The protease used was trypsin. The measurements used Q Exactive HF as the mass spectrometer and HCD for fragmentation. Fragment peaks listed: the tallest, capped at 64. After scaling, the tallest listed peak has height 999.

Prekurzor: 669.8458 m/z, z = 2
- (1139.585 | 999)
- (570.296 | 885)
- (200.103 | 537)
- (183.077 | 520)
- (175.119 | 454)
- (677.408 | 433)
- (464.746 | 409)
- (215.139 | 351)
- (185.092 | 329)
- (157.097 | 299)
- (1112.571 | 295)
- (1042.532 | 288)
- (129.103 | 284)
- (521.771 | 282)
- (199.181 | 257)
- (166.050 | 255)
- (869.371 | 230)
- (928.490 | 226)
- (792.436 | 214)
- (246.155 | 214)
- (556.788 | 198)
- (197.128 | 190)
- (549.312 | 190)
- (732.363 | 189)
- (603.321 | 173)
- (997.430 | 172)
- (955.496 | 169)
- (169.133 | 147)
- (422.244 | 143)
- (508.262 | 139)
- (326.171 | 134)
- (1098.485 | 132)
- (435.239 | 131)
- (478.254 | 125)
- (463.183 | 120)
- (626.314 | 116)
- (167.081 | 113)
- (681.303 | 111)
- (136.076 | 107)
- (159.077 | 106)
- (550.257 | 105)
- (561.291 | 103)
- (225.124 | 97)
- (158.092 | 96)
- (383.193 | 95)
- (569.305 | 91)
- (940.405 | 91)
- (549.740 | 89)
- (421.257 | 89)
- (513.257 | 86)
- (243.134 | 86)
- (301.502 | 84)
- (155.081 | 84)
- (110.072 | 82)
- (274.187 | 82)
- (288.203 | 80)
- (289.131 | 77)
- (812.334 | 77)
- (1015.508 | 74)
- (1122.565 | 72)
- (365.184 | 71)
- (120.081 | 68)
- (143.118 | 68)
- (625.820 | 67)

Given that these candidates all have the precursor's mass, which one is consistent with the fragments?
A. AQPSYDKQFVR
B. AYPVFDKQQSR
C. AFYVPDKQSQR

A (AQPSYDKQFVR).

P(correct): 99%
Peak labels:
ion	m/z
y1	175.119
y2	274.187
y3	421.257
y4	549.312
y5	677.408
y6	792.436
y7	955.496
y7(2+)	478.254
y8	1042.532
y8(2+)	521.771
y9	1139.585
y9(2+)	570.296
b2	200.103
y1-NH3	158.092
y8-NH3(2+)	513.257
y9-NH3	1122.565
y9-H2O(2+)	561.291
b2-NH3	183.077
internal-PS-CO	157.097
internal-PS-H2O	167.081
internal-PS	185.092
internal-PSYD	463.183
Imm-F	120.081
Imm-Y	136.076
Probably mixed in: ELTGAGMMDC[+57.0215]KK [z=2] - b2 243.134, y3 435.239, y5 681.303, y7 869.371, y8 940.405, y9 997.430